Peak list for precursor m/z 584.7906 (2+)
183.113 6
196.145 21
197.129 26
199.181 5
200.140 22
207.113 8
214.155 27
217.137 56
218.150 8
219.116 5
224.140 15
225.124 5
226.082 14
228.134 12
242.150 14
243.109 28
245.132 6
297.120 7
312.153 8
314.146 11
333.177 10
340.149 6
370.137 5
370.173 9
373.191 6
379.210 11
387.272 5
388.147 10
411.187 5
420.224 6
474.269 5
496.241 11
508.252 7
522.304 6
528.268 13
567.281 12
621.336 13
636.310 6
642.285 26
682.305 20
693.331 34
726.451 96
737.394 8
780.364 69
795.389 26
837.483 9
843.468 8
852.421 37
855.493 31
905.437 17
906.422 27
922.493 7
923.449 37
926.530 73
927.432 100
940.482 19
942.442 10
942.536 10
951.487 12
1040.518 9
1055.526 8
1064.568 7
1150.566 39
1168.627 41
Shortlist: {"QLFSGQEGFR": 0.99}
Mods: none
Chemical formula: C52H77N15O16
Theoretical neutral mass: 1167.5673 Da
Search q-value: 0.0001
Protein: Protein WHI3 (WHI3, P34761)
Protein positions: 556-565
Protein's organism: Saccharomyces cerevisiae
Measured neutral mass: 1167.567 Da
Fragment assignments:
183.113 6 n/a
196.145 21 n/a
197.129 26 n/a
199.181 5 n/a
200.140 22 n/a
207.113 8 n/a
214.155 27 a(2)
217.137 56 n/a
218.150 8 n/a
219.116 5 n/a
224.140 15 b(2)-H2O
225.124 5 b(2)-NH3
226.082 14 n/a
228.134 12 n/a
242.150 14 b(2)
243.109 28 n/a
245.132 6 n/a
297.120 7 n/a
312.153 8 n/a
314.146 11 n/a
333.177 10 n/a
340.149 6 n/a
370.137 5 n/a
370.173 9 n/a
373.191 6 n/a
379.210 11 y(3)
387.272 5 n/a
388.147 10 n/a
411.187 5 n/a
420.224 6 n/a
474.269 5 n/a
496.241 11 n/a
508.252 7 y(4)
522.304 6 n/a
528.268 13 n/a
567.281 12 n/a
621.336 13 n/a
636.310 6 y(5)
642.285 26 n/a
682.305 20 n/a
693.331 34 y(6)
726.451 96 n/a
737.394 8 n/a
780.364 69 y(7)
795.389 26 n/a
837.483 9 n/a
843.468 8 n/a
852.421 37 n/a
855.493 31 n/a
905.437 17 n/a
906.422 27 n/a
922.493 7 n/a
923.449 37 n/a
926.530 73 n/a
927.432 100 y(8)
940.482 19 n/a
942.442 10 n/a
942.536 10 n/a
951.487 12 n/a
1040.518 9 y(9)
1055.526 8 n/a
1064.568 7 n/a
1150.566 39 n/a
1168.627 41 n/a

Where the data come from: The material is from Saccharomyces cerevisiae. Conditions of this sample: material: affinity pull-down eluate. Cleavage enzyme: trypsin. Instrument | Orbitrap Fusion Lumos. Note that fragments of known charge are reported as if singly charged.